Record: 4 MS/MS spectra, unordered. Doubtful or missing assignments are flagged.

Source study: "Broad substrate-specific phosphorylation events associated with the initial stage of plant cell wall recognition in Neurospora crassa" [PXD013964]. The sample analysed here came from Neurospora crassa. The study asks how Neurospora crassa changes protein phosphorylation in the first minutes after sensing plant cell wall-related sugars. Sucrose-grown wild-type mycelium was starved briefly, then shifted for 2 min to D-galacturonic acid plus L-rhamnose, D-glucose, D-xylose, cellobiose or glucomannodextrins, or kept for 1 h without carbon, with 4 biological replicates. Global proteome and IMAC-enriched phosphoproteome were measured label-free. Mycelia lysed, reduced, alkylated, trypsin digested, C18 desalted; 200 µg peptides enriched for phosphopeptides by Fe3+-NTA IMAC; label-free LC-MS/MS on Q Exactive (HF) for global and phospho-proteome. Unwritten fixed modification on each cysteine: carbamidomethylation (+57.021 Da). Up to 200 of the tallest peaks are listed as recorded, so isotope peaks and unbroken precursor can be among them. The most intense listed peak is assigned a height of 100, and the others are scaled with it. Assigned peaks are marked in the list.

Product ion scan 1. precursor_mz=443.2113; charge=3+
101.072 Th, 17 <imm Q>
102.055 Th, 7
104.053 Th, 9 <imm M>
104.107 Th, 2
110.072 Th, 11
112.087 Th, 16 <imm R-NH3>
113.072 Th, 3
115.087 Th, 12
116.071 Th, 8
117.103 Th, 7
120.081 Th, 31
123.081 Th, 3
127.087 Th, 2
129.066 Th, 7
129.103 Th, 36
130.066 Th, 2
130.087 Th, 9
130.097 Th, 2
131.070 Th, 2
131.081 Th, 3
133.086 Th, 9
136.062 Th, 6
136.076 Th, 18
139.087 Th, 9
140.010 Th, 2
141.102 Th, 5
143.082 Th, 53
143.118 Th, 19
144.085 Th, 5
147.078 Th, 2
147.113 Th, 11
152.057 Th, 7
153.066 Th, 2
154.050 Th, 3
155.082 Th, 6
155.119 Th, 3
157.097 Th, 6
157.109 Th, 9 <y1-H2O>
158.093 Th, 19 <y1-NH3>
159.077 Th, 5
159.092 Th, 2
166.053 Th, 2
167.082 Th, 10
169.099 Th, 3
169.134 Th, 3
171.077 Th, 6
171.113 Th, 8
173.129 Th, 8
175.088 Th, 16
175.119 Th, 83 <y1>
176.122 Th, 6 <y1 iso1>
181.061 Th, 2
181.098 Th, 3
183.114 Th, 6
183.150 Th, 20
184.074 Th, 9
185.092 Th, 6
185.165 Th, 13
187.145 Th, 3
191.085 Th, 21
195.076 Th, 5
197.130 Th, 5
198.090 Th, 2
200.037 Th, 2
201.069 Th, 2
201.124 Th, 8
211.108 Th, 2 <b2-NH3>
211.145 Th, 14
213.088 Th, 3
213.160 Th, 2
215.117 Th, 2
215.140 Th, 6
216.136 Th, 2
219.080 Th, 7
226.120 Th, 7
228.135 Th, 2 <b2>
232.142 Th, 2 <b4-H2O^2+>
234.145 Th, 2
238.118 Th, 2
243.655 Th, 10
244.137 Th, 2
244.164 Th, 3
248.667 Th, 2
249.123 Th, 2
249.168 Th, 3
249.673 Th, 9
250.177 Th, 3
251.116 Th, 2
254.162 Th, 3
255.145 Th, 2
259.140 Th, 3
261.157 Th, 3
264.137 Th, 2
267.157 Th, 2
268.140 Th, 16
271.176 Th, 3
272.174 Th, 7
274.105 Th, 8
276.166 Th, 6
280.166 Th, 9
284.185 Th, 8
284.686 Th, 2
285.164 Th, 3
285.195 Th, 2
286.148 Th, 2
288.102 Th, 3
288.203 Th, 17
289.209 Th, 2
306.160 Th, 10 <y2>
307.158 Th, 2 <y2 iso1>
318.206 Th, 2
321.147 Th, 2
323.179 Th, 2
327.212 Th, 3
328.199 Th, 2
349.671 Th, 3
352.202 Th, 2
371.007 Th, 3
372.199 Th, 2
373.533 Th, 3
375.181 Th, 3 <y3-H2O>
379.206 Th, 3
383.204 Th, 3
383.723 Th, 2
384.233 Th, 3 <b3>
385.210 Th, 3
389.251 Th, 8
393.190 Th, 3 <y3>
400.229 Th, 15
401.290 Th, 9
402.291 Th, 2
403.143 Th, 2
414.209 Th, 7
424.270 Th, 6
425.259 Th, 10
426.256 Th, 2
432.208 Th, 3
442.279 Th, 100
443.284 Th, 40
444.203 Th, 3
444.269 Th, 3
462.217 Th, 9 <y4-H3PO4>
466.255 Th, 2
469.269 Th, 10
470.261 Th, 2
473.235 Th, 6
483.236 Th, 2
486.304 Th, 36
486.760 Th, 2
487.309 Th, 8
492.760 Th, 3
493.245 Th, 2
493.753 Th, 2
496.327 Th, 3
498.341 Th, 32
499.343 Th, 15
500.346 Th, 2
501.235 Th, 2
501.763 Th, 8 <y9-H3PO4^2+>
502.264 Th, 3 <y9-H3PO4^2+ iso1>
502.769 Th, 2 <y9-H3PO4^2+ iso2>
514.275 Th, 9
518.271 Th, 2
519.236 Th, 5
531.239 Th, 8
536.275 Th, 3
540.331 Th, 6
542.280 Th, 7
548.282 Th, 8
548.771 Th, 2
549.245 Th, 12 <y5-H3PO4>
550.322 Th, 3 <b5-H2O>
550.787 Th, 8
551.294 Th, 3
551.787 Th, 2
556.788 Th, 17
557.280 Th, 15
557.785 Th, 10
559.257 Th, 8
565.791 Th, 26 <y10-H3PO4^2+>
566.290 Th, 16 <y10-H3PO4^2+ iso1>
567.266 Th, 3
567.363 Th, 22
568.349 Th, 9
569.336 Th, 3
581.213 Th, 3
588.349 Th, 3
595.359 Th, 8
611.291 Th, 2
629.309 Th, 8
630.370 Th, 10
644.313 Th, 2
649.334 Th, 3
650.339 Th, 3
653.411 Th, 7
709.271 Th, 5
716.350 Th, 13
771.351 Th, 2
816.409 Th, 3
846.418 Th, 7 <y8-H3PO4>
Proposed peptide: VQRPSLSS(ph)SMR (prob. 45%); or VQRPSLS(ph)SSMR (prob. 40%); or VQRPSLSSS(ph)MR (prob. 10%)

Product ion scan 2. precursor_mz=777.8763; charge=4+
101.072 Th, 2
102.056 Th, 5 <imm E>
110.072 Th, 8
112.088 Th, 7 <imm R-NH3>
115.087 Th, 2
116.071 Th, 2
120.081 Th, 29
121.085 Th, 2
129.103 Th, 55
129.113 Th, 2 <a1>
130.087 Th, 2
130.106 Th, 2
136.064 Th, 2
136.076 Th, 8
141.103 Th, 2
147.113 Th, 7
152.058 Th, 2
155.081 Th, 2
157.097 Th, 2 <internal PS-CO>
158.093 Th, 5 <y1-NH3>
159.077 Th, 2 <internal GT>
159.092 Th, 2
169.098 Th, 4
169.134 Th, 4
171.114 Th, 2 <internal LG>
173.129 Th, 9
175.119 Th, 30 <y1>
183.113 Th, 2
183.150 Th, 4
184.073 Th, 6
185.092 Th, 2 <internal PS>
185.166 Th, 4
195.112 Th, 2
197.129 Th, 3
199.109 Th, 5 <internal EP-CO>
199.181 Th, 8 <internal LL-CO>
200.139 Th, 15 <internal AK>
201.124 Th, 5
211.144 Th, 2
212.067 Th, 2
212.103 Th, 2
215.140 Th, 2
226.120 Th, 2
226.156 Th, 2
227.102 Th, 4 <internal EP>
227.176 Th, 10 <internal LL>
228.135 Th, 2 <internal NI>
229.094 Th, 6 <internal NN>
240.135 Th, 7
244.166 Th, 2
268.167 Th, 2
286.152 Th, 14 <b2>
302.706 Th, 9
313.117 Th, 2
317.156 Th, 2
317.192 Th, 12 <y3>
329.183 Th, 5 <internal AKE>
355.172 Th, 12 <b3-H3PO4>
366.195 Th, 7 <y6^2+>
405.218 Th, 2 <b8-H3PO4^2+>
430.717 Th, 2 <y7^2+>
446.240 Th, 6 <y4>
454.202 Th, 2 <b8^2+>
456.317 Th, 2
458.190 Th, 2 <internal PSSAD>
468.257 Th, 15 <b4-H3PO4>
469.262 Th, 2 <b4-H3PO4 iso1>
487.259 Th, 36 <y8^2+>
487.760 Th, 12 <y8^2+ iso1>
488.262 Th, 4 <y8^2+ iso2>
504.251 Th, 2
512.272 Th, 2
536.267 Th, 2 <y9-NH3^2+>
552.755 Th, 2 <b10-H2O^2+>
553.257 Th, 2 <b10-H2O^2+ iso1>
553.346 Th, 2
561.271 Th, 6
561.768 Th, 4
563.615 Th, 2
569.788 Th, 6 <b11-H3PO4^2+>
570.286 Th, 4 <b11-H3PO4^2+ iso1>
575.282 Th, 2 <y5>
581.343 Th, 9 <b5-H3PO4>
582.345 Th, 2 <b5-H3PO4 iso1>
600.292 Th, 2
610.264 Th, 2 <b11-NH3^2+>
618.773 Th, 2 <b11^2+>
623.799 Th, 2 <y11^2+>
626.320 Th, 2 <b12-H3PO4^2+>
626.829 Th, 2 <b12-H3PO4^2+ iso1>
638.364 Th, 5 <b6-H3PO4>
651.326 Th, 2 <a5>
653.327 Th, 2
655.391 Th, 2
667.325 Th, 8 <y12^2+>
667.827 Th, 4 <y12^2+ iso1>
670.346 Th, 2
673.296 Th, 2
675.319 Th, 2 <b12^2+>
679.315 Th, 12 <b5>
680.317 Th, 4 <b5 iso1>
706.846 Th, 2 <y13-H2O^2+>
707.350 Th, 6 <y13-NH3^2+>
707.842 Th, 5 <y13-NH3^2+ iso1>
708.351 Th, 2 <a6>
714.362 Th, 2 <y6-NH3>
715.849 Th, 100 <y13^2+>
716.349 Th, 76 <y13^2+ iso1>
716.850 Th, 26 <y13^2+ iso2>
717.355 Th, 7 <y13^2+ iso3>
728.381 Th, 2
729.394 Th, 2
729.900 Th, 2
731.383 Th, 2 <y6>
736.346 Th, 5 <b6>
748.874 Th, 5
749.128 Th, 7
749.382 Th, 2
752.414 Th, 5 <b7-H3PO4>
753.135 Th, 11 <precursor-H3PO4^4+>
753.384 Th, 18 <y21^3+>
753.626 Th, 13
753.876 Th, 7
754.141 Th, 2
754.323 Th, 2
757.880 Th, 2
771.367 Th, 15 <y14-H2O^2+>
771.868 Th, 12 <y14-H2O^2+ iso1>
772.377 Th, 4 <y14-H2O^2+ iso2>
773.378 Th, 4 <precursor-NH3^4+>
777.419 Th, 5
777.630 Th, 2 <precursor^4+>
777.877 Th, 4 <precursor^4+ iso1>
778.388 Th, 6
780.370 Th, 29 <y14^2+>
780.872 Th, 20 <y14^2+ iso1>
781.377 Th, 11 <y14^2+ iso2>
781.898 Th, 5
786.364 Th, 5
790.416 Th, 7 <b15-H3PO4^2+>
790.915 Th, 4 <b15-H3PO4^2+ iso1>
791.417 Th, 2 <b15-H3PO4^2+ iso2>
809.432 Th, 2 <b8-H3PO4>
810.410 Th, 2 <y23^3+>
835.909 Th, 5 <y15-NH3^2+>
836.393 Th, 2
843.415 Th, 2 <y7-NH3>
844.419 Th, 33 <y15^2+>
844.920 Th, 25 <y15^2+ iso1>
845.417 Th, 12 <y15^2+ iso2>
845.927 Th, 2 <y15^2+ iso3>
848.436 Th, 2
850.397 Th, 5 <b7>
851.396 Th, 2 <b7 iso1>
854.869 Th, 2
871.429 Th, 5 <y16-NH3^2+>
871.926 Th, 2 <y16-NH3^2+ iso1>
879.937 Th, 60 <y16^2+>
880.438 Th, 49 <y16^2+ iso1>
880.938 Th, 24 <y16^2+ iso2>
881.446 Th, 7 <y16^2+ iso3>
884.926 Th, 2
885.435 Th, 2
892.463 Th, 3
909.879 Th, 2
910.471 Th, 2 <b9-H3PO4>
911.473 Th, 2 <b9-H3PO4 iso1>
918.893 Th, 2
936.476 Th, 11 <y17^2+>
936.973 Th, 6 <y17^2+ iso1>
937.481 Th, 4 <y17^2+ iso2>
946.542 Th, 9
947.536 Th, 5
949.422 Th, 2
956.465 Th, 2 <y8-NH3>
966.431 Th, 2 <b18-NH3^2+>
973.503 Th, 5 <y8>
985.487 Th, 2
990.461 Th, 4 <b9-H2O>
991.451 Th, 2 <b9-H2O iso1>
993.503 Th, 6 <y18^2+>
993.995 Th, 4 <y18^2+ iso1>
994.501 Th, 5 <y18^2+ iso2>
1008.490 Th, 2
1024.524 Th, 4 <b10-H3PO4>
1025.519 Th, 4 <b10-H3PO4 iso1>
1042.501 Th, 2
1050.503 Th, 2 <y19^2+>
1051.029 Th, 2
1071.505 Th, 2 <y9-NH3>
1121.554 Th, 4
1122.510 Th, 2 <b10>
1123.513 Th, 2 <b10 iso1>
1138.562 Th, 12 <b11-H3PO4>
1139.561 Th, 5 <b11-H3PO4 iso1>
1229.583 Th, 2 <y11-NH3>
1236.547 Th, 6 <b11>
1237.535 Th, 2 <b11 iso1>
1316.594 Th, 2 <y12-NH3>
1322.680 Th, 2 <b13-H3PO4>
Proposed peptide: RES(ph)LLGNGTNNIAKEPSSADLEREEAAR isolated at M+1 (prob. 99%)

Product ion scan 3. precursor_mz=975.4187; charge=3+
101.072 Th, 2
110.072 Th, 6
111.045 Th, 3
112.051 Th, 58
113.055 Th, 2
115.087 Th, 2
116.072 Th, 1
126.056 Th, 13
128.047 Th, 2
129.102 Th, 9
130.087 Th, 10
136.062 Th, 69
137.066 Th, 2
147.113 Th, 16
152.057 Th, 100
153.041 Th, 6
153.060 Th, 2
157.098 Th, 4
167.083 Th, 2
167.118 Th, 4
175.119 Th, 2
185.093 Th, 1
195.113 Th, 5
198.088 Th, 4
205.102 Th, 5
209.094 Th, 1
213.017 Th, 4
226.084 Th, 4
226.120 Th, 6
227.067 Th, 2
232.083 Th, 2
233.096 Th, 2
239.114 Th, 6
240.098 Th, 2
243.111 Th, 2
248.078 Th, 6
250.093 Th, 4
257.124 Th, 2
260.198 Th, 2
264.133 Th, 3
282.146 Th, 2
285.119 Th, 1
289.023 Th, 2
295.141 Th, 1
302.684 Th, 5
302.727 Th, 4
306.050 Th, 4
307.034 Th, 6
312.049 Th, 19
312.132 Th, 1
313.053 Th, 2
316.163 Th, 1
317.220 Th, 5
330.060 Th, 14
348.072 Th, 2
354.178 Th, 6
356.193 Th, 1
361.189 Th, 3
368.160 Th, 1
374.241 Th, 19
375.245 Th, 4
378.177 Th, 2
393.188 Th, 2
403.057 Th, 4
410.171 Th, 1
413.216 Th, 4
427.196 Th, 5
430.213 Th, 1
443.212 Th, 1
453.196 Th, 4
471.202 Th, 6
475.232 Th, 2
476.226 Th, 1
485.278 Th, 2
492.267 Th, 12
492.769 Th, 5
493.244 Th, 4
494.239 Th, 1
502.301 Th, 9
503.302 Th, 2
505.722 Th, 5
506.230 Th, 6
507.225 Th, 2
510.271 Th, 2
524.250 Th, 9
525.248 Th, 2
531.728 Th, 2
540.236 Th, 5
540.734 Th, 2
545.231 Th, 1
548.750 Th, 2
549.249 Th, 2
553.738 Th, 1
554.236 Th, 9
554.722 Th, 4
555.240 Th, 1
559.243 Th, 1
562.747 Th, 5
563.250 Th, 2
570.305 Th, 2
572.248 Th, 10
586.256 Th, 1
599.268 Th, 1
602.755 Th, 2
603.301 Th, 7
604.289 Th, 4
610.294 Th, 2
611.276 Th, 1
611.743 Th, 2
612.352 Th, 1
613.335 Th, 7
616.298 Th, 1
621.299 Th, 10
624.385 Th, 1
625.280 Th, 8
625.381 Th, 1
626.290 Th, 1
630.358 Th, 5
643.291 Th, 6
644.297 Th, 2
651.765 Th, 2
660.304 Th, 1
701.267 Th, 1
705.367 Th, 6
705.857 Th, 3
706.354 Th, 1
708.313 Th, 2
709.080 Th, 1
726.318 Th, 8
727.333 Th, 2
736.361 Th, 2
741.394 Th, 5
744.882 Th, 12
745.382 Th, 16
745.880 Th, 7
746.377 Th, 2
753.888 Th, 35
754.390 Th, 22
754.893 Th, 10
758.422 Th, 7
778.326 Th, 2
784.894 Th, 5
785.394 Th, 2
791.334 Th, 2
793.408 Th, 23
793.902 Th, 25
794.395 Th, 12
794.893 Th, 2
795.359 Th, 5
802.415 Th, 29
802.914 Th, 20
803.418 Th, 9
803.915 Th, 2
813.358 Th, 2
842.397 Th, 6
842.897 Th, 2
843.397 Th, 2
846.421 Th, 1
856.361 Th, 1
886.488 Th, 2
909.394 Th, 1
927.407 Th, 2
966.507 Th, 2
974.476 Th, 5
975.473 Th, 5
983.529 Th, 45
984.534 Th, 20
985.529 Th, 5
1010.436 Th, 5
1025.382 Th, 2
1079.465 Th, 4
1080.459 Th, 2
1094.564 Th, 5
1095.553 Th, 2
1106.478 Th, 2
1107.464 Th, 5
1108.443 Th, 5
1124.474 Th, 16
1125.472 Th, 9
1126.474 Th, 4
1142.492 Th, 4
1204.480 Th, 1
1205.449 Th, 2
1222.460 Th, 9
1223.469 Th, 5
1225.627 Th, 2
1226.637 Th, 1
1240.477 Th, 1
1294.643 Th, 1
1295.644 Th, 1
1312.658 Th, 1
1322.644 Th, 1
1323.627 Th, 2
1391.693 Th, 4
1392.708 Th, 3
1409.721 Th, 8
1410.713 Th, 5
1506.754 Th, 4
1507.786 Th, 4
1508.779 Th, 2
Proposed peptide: not identified

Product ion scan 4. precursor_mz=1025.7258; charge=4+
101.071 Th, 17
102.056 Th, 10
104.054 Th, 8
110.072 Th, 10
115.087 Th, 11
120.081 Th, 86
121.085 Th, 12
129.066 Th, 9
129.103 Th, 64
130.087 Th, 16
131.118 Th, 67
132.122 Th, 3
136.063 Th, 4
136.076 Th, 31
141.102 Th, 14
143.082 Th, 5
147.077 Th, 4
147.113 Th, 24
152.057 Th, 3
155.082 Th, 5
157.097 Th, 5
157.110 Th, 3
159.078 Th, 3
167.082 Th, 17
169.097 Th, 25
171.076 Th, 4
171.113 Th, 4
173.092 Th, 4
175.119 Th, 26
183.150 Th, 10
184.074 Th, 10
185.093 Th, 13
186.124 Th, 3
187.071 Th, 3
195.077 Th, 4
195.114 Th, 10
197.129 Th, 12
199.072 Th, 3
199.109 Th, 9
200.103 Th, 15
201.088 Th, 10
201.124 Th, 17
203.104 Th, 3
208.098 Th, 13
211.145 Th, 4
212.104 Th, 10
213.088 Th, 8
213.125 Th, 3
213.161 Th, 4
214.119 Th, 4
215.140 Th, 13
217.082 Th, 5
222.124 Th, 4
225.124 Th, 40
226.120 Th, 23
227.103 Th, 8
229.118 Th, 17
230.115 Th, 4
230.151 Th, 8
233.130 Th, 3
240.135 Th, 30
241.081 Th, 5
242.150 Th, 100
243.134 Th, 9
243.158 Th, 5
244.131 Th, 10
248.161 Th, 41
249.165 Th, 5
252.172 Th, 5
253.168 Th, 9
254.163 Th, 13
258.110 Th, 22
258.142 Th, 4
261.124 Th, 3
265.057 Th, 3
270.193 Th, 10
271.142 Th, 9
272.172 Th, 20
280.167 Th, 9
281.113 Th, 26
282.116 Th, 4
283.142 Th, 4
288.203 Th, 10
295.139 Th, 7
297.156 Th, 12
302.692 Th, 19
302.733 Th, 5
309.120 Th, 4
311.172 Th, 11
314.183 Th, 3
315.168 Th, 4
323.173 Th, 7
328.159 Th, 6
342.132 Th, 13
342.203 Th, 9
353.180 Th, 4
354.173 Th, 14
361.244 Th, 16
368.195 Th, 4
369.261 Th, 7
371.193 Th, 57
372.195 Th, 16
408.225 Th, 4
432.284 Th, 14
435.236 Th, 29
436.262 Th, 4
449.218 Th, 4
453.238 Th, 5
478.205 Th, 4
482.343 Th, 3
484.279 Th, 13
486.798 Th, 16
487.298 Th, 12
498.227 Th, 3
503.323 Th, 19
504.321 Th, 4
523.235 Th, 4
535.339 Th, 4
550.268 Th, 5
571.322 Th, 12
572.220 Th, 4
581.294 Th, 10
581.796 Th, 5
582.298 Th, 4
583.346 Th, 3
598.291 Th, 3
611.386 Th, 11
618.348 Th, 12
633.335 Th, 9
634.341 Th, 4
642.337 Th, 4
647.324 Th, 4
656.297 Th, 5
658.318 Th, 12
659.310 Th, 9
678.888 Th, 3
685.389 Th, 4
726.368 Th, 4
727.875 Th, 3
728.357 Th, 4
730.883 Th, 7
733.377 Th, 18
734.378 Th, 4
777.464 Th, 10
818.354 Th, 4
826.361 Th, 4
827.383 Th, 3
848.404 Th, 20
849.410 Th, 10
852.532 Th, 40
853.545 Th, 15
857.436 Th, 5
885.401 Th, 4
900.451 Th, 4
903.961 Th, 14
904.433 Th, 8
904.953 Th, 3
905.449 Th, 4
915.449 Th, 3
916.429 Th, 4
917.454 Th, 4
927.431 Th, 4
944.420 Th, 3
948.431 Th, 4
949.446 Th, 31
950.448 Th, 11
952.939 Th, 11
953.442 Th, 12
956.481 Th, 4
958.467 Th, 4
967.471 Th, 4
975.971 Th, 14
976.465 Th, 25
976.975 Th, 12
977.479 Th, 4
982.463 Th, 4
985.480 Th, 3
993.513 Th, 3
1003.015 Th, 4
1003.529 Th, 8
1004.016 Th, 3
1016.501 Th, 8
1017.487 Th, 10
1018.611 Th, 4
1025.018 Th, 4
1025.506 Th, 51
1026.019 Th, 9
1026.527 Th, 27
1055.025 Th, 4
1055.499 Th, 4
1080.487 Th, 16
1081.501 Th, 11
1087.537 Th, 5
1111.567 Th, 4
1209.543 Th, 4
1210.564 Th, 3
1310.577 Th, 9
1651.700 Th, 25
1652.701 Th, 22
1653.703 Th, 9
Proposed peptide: no confident match